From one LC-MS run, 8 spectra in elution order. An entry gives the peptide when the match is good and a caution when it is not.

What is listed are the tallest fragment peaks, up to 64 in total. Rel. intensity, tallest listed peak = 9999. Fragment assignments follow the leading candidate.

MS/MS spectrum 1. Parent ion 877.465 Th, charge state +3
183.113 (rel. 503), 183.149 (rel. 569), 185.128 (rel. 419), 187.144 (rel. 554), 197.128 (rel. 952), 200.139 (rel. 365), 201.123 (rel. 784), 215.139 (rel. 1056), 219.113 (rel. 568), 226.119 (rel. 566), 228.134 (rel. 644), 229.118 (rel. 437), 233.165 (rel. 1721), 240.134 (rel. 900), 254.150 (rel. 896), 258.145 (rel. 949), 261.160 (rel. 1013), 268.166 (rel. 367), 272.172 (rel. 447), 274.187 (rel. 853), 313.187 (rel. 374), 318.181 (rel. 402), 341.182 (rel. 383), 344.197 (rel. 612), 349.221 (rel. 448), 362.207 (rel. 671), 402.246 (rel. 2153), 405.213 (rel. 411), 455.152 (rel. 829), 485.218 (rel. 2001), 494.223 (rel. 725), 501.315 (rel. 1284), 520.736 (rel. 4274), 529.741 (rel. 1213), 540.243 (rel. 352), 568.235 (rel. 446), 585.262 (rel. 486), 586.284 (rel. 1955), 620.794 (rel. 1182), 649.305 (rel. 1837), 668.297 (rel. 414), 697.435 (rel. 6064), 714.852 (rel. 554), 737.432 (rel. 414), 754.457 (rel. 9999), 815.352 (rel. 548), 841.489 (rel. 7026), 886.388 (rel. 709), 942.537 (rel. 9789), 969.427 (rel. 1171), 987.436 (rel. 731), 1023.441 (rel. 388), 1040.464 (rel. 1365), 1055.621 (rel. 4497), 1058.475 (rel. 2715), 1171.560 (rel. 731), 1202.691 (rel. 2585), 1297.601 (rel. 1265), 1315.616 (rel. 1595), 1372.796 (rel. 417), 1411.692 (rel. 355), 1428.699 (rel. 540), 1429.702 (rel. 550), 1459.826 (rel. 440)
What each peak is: 274.187 y2 +VR | 402.246 y3 +Q | 501.315 y4 +V | 697.435 y6 +PV | 349.221 y6++ | 754.457 y7 +G | 841.489 y8 +S | 942.537 y9 +T | 1055.621 y10 +I | 1202.691 y11 +F | 1372.796 y13 +GL | 1459.826 y14 +S | 585.262 b7 | 815.352 b9 +TE | 886.388 b10 +A | 987.436 b11 +T | 1058.475 b12 +A | 1171.560 b13 +L | 1315.616 b15 +SG | 1428.699 b16 +L | 737.432 y7-NH3 | 455.152 b6-NH3 | 568.235 b7-NH3 | 668.297 b8-H2O | 969.427 b11-H2O | 1040.464 b12-H2O | 1297.601 b15-H2O | 183.113 internal-LS-H2O | 185.128 internal-AL | 187.144 internal-LT-CO | 197.128 internal-PV | 200.139 internal-VQ-CO | 201.123 internal-LS | 215.139 internal-LT | 228.134 internal-VQ | 233.165 internal-LF-CO | 240.134 internal-LSG-H2O | 254.150 internal-GPV | 258.145 internal-LSG | 261.160 internal-LF | 318.181 internal-GLF | 341.182 internal-SGPV | 344.197 internal-FIT-H2O | 362.207 internal-FIT | 405.213 internal-SGLF | 1429.702 b16 M+1
Best hit: NN[Deamidated]GGGALTEATALSGLFITSGPVVQVR
Reliability: likely
Also possible: N[Deamidated]NGGGALTEATALSGLFITSGPVVQVR - unlikely
Too few site-determining ions to place the modification firmly.

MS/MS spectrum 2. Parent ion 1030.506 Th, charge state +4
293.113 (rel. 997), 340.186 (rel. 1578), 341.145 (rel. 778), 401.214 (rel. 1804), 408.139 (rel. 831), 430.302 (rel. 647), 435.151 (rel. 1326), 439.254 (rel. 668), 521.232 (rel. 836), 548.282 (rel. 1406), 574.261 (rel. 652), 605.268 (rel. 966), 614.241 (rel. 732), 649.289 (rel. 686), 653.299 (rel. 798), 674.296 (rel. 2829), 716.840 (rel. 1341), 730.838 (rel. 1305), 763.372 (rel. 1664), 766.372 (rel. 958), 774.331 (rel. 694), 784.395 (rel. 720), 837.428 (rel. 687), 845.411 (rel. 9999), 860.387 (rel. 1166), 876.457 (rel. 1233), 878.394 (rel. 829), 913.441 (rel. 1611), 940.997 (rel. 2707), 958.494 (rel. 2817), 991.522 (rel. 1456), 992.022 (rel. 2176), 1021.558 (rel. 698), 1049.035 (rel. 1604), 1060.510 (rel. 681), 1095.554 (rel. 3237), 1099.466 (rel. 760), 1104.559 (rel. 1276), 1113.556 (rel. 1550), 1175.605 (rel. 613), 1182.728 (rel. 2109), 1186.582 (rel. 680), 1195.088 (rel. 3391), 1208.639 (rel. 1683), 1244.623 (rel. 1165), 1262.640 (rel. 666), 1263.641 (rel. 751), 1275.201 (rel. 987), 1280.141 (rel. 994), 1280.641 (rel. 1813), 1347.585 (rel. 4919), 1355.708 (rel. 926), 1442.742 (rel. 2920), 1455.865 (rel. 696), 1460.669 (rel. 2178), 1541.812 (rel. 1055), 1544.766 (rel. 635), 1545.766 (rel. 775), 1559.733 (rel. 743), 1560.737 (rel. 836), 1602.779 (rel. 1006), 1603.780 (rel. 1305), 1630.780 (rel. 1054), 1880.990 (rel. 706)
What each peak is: 521.232 y5 | 649.289 y6 +Q | 845.411 y8 +PV | 958.494 y9 +L | 1095.554 y10 +H | 548.282 y10++ | 1208.639 y11 +L | 1355.708 y12 +F | 1442.742 y13 +S | 1541.812 y14 +V | 1880.990 y17 +PEL | 940.997 y17++ | 991.522 y18++ +T | 1049.035 y19++ +D | 1113.556 y20++ +E | 1195.088 y21++ +Y | 1244.623 y22++ +V | 1280.141 y23++ +A | 574.261 b5 | 784.395 b7 +PL | 913.441 b8 +E | 1060.510 b9 +F | 1347.585 b12 +GDD | 674.296 b12++ | 1460.669 b13 +I | 730.838 b13++ | 1559.733 b14 +V | 1630.780 b15 +A | 1104.559 y20-H2O++ | 1186.582 y21-NH3++ | 653.299 b6-H2O | 1602.779 a15 | 293.113 internal-YE | 340.186 internal-PLE | 408.139 internal-YED | 435.151 internal-FGDD | 439.254 internal-PELV | 992.022 y18++ M+1 | 1280.641 y23++ M+1 | 1560.737 b14 M+1 | 1603.780 a15 M+1
Best hit: FTTSHPLEFGDDIVAVYEDTPELVSFLHLPVQSGSDR picked at isotope +1
Reliability: confident

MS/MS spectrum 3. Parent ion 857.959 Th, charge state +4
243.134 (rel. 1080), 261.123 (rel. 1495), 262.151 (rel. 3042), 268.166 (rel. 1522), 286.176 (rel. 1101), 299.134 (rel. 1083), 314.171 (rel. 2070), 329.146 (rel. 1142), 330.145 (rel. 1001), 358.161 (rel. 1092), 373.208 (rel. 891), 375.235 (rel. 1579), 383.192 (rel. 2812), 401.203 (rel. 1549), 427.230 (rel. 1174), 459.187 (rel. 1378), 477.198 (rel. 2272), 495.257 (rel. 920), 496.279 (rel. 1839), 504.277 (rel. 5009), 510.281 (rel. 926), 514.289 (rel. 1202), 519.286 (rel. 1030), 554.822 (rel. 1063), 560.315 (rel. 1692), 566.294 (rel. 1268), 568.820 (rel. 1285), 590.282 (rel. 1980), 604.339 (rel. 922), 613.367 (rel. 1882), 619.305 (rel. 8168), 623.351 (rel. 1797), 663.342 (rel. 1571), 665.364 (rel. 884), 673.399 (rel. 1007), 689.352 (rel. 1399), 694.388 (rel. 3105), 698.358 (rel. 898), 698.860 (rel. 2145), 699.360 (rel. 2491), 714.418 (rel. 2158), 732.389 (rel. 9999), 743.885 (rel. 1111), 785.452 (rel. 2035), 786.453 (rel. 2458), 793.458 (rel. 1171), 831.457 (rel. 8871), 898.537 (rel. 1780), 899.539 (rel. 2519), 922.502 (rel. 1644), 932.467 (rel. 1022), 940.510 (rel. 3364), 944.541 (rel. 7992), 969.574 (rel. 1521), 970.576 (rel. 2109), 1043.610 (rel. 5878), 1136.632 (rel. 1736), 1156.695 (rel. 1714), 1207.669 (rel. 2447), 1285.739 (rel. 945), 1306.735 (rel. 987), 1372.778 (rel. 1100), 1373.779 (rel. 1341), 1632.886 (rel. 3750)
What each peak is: 262.151 y2 +SR | 375.235 y3 +L | 504.277 y4 +E | 619.305 y5 +D | 732.389 y6 +L | 831.457 y7 +V | 944.541 y8 +L | 1043.610 y9 +V | 1156.695 y10 +I | 1285.739 y11 +E | 1372.778 y12 +S | 1632.886 y14 +PY | 314.171 b3 +AEL | 401.203 b4 +S | 514.289 b5 +I | 940.510 b9 | 519.286 b10++ +P | 1136.632 b11 +V | 568.820 b11++ | 1207.669 b12 +A | 604.339 b12++ | 1306.735 b13 +V | 383.192 b4-H2O | 496.279 b5-H2O | 922.502 b9-H2O | 510.281 b10-H2O++ | 286.176 a3 | 373.208 a4 | 243.134 internal-EL | 261.123 internal-PY | 268.166 internal-PVA | 299.134 internal-PNS | 329.146 internal-VGGD | 358.161 internal-LDE | 427.230 internal-KPNS | 477.198 internal-PYSE | 495.257 internal-PNSPV | 566.294 internal-PNSPVA | 590.282 internal-PYSEI | 689.352 internal-PYSEIV | 1373.779 y12 M+1
Best hit: AELSIKPNSPVAVGGDASTPYSEIVLVLDELSR picked at isotope +2
Reliability: confident

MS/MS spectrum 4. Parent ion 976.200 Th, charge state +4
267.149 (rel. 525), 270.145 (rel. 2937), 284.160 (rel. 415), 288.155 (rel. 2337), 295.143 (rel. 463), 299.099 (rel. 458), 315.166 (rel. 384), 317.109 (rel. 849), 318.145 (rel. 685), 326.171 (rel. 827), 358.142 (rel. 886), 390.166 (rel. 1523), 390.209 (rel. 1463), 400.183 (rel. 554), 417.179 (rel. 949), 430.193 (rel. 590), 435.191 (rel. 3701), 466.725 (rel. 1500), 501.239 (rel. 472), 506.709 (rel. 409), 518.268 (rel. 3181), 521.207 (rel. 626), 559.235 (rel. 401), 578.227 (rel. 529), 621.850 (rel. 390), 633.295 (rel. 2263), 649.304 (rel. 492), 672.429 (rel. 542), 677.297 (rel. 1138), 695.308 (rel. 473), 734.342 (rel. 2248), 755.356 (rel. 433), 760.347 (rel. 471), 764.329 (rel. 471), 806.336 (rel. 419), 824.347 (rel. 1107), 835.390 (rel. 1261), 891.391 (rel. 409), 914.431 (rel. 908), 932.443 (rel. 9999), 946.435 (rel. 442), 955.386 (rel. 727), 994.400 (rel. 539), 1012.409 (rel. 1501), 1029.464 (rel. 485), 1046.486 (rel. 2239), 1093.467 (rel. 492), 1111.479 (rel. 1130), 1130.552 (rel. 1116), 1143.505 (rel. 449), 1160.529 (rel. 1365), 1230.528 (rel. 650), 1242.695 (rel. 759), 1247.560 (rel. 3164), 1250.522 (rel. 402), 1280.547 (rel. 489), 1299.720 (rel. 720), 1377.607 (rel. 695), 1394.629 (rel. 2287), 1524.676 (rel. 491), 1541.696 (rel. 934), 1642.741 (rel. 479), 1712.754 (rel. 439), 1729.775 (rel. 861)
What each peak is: 390.209 y3 +TNR | 518.268 y4 +Q | 633.295 y5 +D | 734.342 y6 +T | 835.390 y7 +T | 932.443 y8 +P | 466.725 y8++ | 1046.486 y9 +N | 1160.529 y10 +N | 1247.560 y11 +S | 1394.629 y12 +F | 1541.696 y13 +F | 1642.741 y14 +T | 1729.775 y15 +S | 288.155 b3 +SSL | 435.191 b4 +M[Oxidation] | 695.308 b6 +PY | 824.347 b7 +E | 955.386 b8 +M | 1012.409 b9 +G | 1111.479 b10 +V | 501.239 y4-NH3 | 914.431 y8-H2O | 1029.464 y9-NH3 | 1143.505 y10-NH3 | 1230.528 y11-NH3 | 1377.607 y12-NH3 | 1524.676 y13-NH3 | 1712.754 y15-NH3 | 270.145 b3-H2O | 417.179 b4-H2O | 677.297 b6-H2O | 760.347 b7-CH4SO | 806.336 b7-H2O | 891.391 b8-CH4SO | 994.400 b9-H2O | 1093.467 b10-H2O | 267.149 internal-FF-CO | 295.143 internal-FF | 299.099 internal-NSD-H2O | 315.166 internal-SIN | 317.109 internal-NSD | 390.166 internal-PYE | 430.193 internal-INSD | 521.207 internal-PYEM | 578.227 internal-PYEMG
Best hit: SSLM[Oxidation]PYEMGVSSINSDLETLSTFFSNNPTTDQTNR picked at isotope +2
Reliability: probable
Also possible: SSLM[Oxidation]PYEMGVSSIN[Deamidated]SDLETLSTFFSNNPTTDQTNR picked at isotope +1 - unlikely
The 1 Da shift has two readings: isotope or deamidation.

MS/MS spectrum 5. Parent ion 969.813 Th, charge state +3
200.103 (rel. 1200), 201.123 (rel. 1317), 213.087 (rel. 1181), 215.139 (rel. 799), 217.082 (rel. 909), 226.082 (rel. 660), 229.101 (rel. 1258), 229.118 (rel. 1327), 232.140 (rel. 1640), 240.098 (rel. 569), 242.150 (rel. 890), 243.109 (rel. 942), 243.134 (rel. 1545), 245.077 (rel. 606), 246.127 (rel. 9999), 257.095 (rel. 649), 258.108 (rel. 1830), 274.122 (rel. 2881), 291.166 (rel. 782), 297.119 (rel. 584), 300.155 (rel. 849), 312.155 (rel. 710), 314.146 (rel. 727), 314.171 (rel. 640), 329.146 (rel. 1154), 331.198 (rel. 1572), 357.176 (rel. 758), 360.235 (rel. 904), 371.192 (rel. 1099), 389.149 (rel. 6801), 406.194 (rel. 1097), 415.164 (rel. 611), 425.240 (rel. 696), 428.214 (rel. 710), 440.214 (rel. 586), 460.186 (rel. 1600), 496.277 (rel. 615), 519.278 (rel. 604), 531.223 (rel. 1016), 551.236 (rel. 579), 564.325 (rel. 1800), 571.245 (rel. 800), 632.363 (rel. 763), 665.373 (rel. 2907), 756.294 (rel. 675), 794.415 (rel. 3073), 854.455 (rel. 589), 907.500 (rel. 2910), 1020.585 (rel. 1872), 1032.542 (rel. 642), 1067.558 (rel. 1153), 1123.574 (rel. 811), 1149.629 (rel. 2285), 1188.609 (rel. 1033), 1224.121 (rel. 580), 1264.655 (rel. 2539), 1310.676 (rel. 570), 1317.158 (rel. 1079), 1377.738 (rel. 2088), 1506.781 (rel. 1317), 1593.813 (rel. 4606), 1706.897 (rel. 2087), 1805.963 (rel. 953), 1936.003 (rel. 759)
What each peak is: 232.140 y2 +GR | 360.235 y3 +K | 564.325 y5 +GF | 665.373 y6 +T | 794.415 y7 +E | 907.500 y8 +L | 1020.585 y9 +L | 1149.629 y10 +E | 1264.655 y11 +D | 1377.738 y12 +L | 1506.781 y13 +E | 1593.813 y14 +S | 1706.897 y15 +I | 1805.963 y16 +V | 1067.558 y19++ +AQE | 1188.609 y21++ +NQ | 1224.121 y22++ +A | 1317.158 y24++ +DA | 274.122 b2 +C[Carbamidomethyl]L | 389.149 b3 +D | 460.186 b4 +A | 531.223 b5 +A | 756.294 b7-NH3 | 246.127 a2 | 200.103 internal-QA | 201.123 internal-IS | 215.139 internal-EL-CO | 217.082 internal-SE | 229.118 internal-LD | 240.098 internal-QE-H2O | 243.109 internal-NQ | 243.134 internal-EL | 245.077 internal-DE | 258.108 internal-QE | 300.155 internal-LDA | 314.146 internal-ANQ | 329.146 internal-AQE | 357.176 internal-QEV | 371.192 internal-LDAA | 428.214 internal-AQEV
Best hit: C[Carbamidomethyl]LDAANQAQEVISELDELLETGFKGR picked at isotope +1
Reliability: confident

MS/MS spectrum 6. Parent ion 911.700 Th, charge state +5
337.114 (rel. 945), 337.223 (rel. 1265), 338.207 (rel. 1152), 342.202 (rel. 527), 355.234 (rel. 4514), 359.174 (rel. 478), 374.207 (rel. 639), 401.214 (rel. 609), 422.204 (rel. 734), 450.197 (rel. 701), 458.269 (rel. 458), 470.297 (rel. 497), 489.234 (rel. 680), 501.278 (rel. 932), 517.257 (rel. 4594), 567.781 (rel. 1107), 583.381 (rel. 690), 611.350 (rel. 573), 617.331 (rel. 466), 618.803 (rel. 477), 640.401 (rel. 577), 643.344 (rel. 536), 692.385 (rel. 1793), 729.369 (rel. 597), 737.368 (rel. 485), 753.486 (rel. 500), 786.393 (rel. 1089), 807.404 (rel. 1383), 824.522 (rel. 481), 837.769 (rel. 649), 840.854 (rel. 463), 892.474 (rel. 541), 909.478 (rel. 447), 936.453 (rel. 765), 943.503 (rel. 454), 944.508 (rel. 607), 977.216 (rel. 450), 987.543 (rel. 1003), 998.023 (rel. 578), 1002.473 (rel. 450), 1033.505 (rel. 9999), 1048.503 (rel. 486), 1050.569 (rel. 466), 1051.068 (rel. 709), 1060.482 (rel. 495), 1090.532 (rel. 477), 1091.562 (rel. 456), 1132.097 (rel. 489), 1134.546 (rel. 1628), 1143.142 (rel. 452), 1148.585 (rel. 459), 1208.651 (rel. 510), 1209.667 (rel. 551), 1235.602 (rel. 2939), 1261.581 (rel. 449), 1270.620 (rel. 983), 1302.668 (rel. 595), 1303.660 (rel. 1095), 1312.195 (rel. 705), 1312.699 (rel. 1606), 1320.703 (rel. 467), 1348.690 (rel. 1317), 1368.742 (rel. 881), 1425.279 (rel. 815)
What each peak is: 692.385 y6 | 807.404 y7 +D | 936.453 y8 +E | 1033.505 y9 +P | 517.257 y9++ | 1134.546 y10 +T | 567.781 y10++ | 1235.602 y11 +T | 1348.690 y12 +I | 1051.068 y19++ | 1143.142 y21++ +LA | 1208.651 y22++ +M | 355.234 b3 +QLL | 337.223 b3-H2O | 338.207 b3-NH3 | 909.478 b15-NH3++ | 342.202 internal-DIL | 374.207 internal-PIY | 470.297 internal-IKDI | 489.234 internal-PIYD | 617.331 internal-PIYDK | 643.344 internal-PISTLM
Best hit: QLLPIYDKPM[Oxidation]VFYPISTLMLAGIKDILIITTPEDNAGFKR picked at isotope +3
Reliability: likely
Also possible: QLLPIYDKPMVFYPISTLM[Oxidation]LAGIKDILIITTPEDNAGFKR picked at isotope +3 - unlikely
Too few site-determining ions to place the modification firmly.

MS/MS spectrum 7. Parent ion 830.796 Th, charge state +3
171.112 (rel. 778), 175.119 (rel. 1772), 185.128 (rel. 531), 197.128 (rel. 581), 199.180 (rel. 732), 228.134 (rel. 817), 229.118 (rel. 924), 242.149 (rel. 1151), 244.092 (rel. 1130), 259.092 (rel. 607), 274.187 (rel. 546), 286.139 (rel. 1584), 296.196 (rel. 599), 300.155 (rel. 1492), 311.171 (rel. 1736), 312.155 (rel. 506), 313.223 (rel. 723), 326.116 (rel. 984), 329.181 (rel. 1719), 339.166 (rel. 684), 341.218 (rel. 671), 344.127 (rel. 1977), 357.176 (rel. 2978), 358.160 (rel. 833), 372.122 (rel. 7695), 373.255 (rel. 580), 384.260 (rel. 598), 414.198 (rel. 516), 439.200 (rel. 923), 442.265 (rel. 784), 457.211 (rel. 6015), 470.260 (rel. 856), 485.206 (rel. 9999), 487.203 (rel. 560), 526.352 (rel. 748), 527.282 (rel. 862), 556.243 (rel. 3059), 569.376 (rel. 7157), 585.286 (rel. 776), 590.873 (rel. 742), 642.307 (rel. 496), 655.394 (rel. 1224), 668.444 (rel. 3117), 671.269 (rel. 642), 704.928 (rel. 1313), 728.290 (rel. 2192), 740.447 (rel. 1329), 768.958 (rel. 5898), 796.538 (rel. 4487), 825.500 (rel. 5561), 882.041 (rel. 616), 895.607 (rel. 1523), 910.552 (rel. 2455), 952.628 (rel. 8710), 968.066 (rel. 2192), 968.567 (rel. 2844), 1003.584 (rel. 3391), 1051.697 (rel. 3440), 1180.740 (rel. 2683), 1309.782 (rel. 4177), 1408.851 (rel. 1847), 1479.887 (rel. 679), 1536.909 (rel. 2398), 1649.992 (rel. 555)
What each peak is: 175.119 y1 +R | 274.187 y2 +V | 373.255 y3 +V | 569.376 y5 +PV | 668.444 y6 +V | 796.538 y7 +K | 895.607 y8 +V | 952.628 y9 +G | 1051.697 y10 +V | 526.352 y10++ | 1180.740 y11 +E | 590.873 y11++ | 1309.782 y12 +E | 655.394 y12++ | 1408.851 y13 +V | 704.928 y13++ | 1479.887 y14 +A | 740.447 y14++ | 1536.909 y15 +G | 768.958 y15++ | 1649.992 y16 +I | 825.500 y16++ | 882.041 y17++ +I | 910.552 y18++ +G | 968.066 y19++ +D | 1003.584 y20++ +A | 372.122 b3 +C[Pyro-carbamidomethyl]DL | 485.206 b4 +I | 556.243 b5 +A | 671.269 b6 +D | 728.290 b7 +G | 344.127 a3 | 457.211 a4 | 171.112 internal-GI | 185.128 internal-IA | 197.128 internal-VP | 228.134 internal-GAV | 229.118 internal-DL | 242.149 internal-IGA | 244.092 internal-ADG | 259.092 internal-EE | 286.139 internal-DGI | 296.196 internal-VPV | 300.155 internal-IAD | 341.218 internal-GIIG | 357.176 internal-IADG | 358.160 internal-VEE | 384.260 internal-VGVK | 968.567 y19++ M+1
Best hit: C[Pyro-carbamidomethyl]DLIADGIIGAVEEVGVKVPVVVR
Reliability: likely

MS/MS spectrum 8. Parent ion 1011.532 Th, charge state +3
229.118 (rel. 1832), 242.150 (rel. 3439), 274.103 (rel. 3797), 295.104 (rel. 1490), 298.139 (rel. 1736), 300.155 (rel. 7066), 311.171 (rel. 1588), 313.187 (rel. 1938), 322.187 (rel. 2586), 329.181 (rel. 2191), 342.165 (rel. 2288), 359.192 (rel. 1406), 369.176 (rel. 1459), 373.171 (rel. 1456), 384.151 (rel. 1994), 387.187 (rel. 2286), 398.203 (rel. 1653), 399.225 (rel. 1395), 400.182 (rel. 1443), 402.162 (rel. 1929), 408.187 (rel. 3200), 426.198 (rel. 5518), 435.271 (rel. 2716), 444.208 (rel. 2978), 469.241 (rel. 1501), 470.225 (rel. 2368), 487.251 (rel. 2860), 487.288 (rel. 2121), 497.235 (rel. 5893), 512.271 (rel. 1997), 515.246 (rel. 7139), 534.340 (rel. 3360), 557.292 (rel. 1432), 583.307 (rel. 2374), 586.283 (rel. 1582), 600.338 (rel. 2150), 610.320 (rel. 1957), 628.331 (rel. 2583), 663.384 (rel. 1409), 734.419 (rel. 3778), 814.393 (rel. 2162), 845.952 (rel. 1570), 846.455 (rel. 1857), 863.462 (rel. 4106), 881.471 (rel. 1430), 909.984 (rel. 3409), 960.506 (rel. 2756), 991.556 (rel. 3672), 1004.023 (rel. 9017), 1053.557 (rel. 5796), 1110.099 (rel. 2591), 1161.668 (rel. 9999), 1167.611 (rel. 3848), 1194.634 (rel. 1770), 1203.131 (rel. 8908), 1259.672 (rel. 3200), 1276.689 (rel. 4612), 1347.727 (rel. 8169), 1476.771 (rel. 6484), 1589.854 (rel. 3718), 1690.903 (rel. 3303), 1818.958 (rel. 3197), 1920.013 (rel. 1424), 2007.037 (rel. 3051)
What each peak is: 322.187 y2 +FR | 435.271 y3 +I | 534.340 y4 +V | 663.384 y5 +E | 734.419 y6 +A | 863.462 y7 +E | 991.556 y8 +K | 1161.668 y10 +GL | 1276.689 y11 +N[Deamidated] | 1347.727 y12 +A | 1476.771 y13 +E | 1589.854 y14 +L | 1690.903 y15 +T | 845.952 y15++ | 881.471 y16++ +A | 1818.958 y17 +G | 909.984 y17++ | 1920.013 y18 +T | 960.506 y18++ | 2007.037 y19 +S | 1004.023 y19++ | 1053.557 y20++ +V | 1110.099 y21++ +L | 1167.611 y22++ +D | 1203.131 y23++ +A | 1259.672 y24++ +I | 242.150 b3 +AGL | 329.181 b4 +S | 444.208 b5 +D | 515.246 b6 +A | 628.331 b7 +I | 814.393 b9 +AD | 311.171 b4-H2O | 426.198 b5-H2O | 497.235 b6-H2O | 610.320 b7-H2O | 487.251 a6 | 600.338 a7 | 229.118 internal-DL | 274.103 internal-SDA | 300.155 internal-DAI | 373.171 internal-GLSD | 387.187 internal-LSDA | 399.225 internal-ADLV | 846.455 y15++ M+1
Best hit: AGLSDAIADLVSTGATLEAN[Deamidated]GLKEAEVIFR
Reliability: confident

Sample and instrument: Sample origin: Aliivibrio salmonicida LFI1238. Sample conditions: strain: LFI1238; medium: minimal medium with 1% beta-chitin as sole carbon source; time: mid-exponential phase. Proteins were proteolysed with trypsin. Instrument = Q Exactive; fragmentation = HCD.